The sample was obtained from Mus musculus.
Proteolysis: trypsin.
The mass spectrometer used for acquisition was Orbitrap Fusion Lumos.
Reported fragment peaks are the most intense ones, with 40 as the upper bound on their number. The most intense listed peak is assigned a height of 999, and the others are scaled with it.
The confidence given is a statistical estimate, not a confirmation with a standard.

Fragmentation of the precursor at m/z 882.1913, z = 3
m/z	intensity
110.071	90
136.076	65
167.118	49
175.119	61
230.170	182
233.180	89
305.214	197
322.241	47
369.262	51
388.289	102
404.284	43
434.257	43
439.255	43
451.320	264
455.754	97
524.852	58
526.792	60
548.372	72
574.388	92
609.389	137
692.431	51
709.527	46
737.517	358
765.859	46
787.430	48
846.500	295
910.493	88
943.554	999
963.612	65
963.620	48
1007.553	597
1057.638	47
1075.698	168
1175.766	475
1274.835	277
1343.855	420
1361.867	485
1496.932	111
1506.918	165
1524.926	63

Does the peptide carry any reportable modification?
Affirmative: a TMTpro tag on the N-terminus, a TMTpro tag on K1, oxidation on M13 and a TMTpro tag on K16.

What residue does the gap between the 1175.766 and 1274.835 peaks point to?
The match is valine (V): gap 99.069, residue mass 99.068.

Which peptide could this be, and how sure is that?
[+304.2071]-K[+304.2071]PELVVSYLPPGM[+15.9949]ASK[+304.2071] (prob. 99%)

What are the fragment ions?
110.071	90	?
136.076	65	imm(Y)
167.118	49	?
175.119	61	?
230.170	182	?
233.180	89	?
305.214	197	tag ion
322.241	47	?
369.262	51	b(1)++
388.289	102	?
404.284	43	?
434.257	43	?
439.255	43	int(PELV)
451.320	264	y(1)+
455.754	97	y(6)++
524.852	58	?
526.792	60	?
548.372	72	?
574.388	92	?
609.389	137	y(3)+
692.431	51	y(4)-CH4SO+
709.527	46	a(1)+
737.517	358	b(1)+
765.859	46	?
787.430	48	?
846.500	295	y(6)-CH4SO+
910.493	88	y(6)+
943.554	999	y(7)-CH4SO+
963.612	65	b(3)+
963.620	48	?
1007.553	597	y(7)+
1057.638	47	?
1075.698	168	?
1175.766	475	b(5)+
1274.835	277	b(6)+
1343.855	420	b(7)-H2O+
1361.867	485	b(7)+
1496.932	111	a(8)+
1506.918	165	b(8)-H2O+
1524.926	63	b(8)+

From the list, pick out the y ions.
y1, y3, y6 and y7.